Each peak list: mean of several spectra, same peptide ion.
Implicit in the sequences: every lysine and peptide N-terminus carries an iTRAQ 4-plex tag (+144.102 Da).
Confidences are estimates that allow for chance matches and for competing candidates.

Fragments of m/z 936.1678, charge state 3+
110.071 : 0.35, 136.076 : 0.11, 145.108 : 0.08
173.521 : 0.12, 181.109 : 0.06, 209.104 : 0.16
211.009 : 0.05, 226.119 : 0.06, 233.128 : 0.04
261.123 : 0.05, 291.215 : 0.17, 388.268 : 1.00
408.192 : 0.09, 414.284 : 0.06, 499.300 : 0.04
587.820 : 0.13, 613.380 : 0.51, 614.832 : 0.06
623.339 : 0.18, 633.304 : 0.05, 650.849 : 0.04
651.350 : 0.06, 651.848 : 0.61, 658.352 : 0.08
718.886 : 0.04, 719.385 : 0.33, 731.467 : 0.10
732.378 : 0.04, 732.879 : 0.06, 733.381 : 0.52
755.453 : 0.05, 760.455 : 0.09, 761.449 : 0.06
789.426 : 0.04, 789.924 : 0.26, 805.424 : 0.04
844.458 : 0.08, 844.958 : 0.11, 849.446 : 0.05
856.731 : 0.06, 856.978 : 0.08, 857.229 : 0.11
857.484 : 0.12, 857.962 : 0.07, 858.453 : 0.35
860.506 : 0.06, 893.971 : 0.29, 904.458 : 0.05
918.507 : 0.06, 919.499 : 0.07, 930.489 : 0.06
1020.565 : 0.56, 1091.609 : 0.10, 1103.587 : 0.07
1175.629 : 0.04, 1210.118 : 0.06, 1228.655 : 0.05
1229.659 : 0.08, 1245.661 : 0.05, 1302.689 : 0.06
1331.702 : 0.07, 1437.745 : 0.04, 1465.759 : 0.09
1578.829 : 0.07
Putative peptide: SNLKENEAAGYIHAPYFPQPK
Conf.: 99%
Molecular formula: C121[13C]9H196N31[15N]3O35
Calculated monoisotopic mass: 2805.4815 Da
Bond coverage: 14 of 20
Residues whose order the peaks leave open: S1-K4, N6-E7, P15-Y16, P18-Q19
Matched peaks: 388.268 = y2, 651.848 = b10^2, 1020.565 = y7, 733.381 = b11^2, 613.380 = y4, 858.453 = b13^2, 110.071 = imm. H, 893.971 = b14^2, 789.924 = b12^2, 623.339 = b9^2, 291.215 = y1, 209.104 = int HA, 587.820 = b8^2, 136.076 = imm. Y, 1091.609 = y8, 731.467 = b4, 760.455 = y5, 1465.759 = b11, 408.192 = int PYF, 145.108 = whole tag, 1578.829 = b12, 1103.587 = b7, 1302.689 = b10, 614.832 = y9^2, 930.489 = precursor-NH3^3, 1210.118 = b19^2, 761.449 = y5 M+1, 226.119 = int PQ, 860.506 = b5, 181.109 = int HA-CO, 849.446 = b13-H2O^2, 1245.661 = b9, 261.123 = int PY, 1228.655 = y9, 633.304 = int PYFPQ, 1437.745 = a11, 233.128 = int PY-CO, 499.300 = y3-NH3

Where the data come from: This sample is of Plasmodium falciparum origin. Fragmented using HCD.